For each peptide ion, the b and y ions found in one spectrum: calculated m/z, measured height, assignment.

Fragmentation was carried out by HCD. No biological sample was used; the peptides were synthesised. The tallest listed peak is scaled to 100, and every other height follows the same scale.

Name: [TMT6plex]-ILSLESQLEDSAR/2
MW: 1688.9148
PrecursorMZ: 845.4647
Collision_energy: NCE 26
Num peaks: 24
175.119 28 y1
246.156 4 y2
333.188 100 y3
343.254 80 b1
448.215 24 y4
456.338 47 b2
543.370 23 b3
577.258 5 y5
656.454 19 b4
690.342 9 y6
785.497 49 b5
818.400 5 y7
872.529 9 b6
905.432 40 y8
1000.588 17 b7
1034.475 25 y9
1113.672 15 b8
1147.559 17 y10
1234.591 45 y11
1242.714 18 b9
1347.675 70 y12
1357.741 63 b10
1444.773 5 b11
1515.810 10 b12

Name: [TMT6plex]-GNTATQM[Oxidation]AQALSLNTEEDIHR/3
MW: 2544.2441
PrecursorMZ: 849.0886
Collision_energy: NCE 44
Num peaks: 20
175.119 64 y1
287.192 9 b1
312.178 18 y2
401.235 29 b2
425.262 47 y3
502.282 87 b3
540.289 11 y4
573.319 100 b4
669.331 12 y5
674.367 55 b5
798.374 6 y6
802.426 58 b6
899.422 6 y7
949.461 8 b7
1013.465 9 y8
1020.498 4 b8
1126.549 6 y9
1213.581 10 y10
1326.665 4 y11
1397.702 3 y12

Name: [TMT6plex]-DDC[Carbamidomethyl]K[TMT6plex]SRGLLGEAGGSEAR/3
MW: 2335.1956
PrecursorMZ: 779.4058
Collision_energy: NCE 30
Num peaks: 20
175.119 43 y1
246.156 100 y2
345.197 23 b1
375.199 6 y3
460.224 26 b2
610.827 13 b6^2+
639.337 5 b7^2+
647.311 21 y7
695.879 4 b8^2+
752.421 10 b9^2+
833.375 7 y9
845.453 26 b11^2+
937.993 7 b14^2+
938.997 28 y16^2+
946.459 7 y10
981.509 6 b15^2+
996.510 20 y17^2+
1046.031 72 b16^2+
1081.549 33 b17^2+
1116.564 9 y12

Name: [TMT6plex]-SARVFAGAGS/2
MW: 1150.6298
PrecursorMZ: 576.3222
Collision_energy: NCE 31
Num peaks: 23
106.050 8 y1
163.071 30 y2
234.108 6 y3
291.130 12 y4
317.202 8 b1
362.167 8 y5
388.239 3 b2
395.742 15 b5^2+
431.261 20 b6^2+
459.772 26 b7^2+
495.290 72 b8^2+
509.235 4 y6
523.801 100 b9^2+
544.340 6 b3
608.304 1 y7
643.409 3 b4
764.405 3 y8
790.477 3 b5
835.442 9 y9
861.514 4 b6
918.536 6 b7
989.573 6 b8
1046.594 2 b9

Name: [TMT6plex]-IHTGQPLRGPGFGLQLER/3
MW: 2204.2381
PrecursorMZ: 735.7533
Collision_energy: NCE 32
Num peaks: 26
175.119 50 y1
343.254 38 b1
383.724 23 b5^2+
432.250 4 b6^2+
480.313 15 b2
508.780 4 y9^2+
566.843 27 b8^2+
581.361 8 b3
595.354 8 b9^2+
638.382 8 b4
672.391 4 b11^2+
715.410 12 y6
720.410 12 y13^2+
745.925 4 b12^2+
766.441 27 b5
774.436 19 b13^2+
812.950 19 y15^2+
830.978 23 b14^2+
863.494 31 b6
895.007 38 b15^2+
919.500 4 y8
932.003 100 y17^2+
951.549 12 b16^2+
1016.070 46 b17^2+
1016.552 62 y9
1073.574 38 y10

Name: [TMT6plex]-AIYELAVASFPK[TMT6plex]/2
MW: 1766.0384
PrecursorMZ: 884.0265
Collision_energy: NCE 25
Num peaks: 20
301.207 15 b1
376.276 5 y1
414.291 24 b2
473.328 100 y2
577.355 13 b3
620.397 22 y3
706.397 23 b4
707.429 41 y4
778.466 47 y5
819.481 26 b5
877.534 28 y6
890.518 40 b6
948.572 18 y7
989.587 29 b7
1060.624 30 b8
1061.656 23 y8
1147.656 12 b9
1190.698 5 y9
1294.724 5 b10
1353.762 9 y10

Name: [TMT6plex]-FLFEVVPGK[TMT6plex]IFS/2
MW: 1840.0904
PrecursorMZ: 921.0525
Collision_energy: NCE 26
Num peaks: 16
377.239 27 b1
490.323 26 b2
637.391 16 b3
676.395 11 y10^2+
738.455 26 b9^2+
766.434 22 b4
794.997 39 b10^2+
865.502 33 b5
868.531 32 b11^2+
877.534 100 y6
964.570 62 b6
976.603 24 y7
1075.671 11 y8
1204.714 9 y9
1351.782 12 y10
1464.866 11 y11

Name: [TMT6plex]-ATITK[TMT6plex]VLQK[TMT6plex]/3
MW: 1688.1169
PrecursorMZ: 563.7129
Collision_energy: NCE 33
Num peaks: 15
301.207 50 b1
376.276 50 y1
402.255 33 b2
487.326 67 b5^2+
504.334 67 y2
515.339 17 b3
536.860 83 b6^2+
537.376 67 y5^2+
587.900 50 y6^2+
593.402 100 b7^2+
617.418 67 y3
644.442 33 y7^2+
657.431 50 b8^2+
694.966 83 y8^2+
716.487 33 y4

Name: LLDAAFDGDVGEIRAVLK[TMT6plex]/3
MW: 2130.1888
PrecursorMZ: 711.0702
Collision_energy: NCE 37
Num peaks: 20
227.175 26 b2
342.202 42 b3
376.276 46 y1
408.287 2 y5^2+
413.239 8 b4
464.829 30 y6^2+
484.277 3 b5
489.360 23 y2
557.861 13 y8^2+
607.395 88 y9^2+
659.465 10 y4
664.909 7 y10^2+
693.419 100 y11^2+
750.933 61 y12^2+
824.467 91 y13^2+
859.986 55 y14^2+
895.504 41 y15^2+
953.018 65 y16^2+
1114.715 5 y8
1500.858 2 y12

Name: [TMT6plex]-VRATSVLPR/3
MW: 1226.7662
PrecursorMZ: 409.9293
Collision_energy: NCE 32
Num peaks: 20
136.589 2 y2^2+
175.119 44 y1
193.132 3 y3^2+
242.666 3 y4^2+
243.174 38 b2^2+
272.172 48 y2
278.692 5 b3^2+
329.239 10 b1
372.732 22 b5^2+
385.256 61 y3
422.266 71 b6^2+
450.275 5 y8^2+
478.808 100 b7^2+
484.324 45 y4
571.356 55 y5
672.404 19 y6
743.441 17 y7
744.457 10 b5
843.525 19 b6
956.609 6 b7

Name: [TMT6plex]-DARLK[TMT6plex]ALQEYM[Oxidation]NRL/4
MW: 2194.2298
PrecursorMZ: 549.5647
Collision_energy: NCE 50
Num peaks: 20
132.102 5 y1
286.671 16 b3^2+
288.203 7 y2
343.213 3 b4^2+
345.197 100 b1
348.231 5 b5^3+
371.910 10 b6^3+
402.246 13 y3
409.604 11 b7^3+
416.234 15 b2
452.291 15 b8^3+
495.305 24 b9^3+
521.842 8 b5^2+
549.659 6 b10^3+
557.361 7 b6^2+
572.335 3 b3
613.903 9 b7^2+
677.932 5 b8^2+
685.419 15 b4
742.453 6 b9^2+

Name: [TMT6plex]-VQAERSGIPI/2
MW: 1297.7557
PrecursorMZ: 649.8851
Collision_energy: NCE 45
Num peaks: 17
229.155 100 y2
329.239 35 b1
407.243 13 b5^2+
450.759 3 b6^2+
457.297 30 b2
479.269 20 b7^2+
528.334 24 b3
535.811 4 b8^2+
584.338 2 b9^2+
642.393 11 y6
657.377 22 b4
771.436 5 y7
813.478 3 b5
842.473 5 y8
957.531 7 b7
970.532 8 y9
1070.616 2 b8

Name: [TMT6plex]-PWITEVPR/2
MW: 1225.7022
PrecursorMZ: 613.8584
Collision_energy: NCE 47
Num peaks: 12
175.119 100 y1
272.172 100 y2
327.223 5 b1
371.240 54 y3
500.283 11 y4
513.302 91 b2
601.330 20 y5
626.386 46 b3
714.414 9 y6
727.434 36 b4
856.477 34 b5
900.494 7 y7

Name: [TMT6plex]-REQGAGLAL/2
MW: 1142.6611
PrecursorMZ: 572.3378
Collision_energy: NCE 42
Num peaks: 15
132.102 33 y1
203.139 29 y2
350.701 8 b4^2+
386.219 16 b5^2+
386.271 7 b1
414.730 100 b6^2+
471.272 44 b7^2+
506.790 13 b8^2+
515.314 6 b2
643.372 2 b3
700.394 3 b4
771.431 3 b5
828.453 32 b6
941.537 7 b7
1012.574 1 b8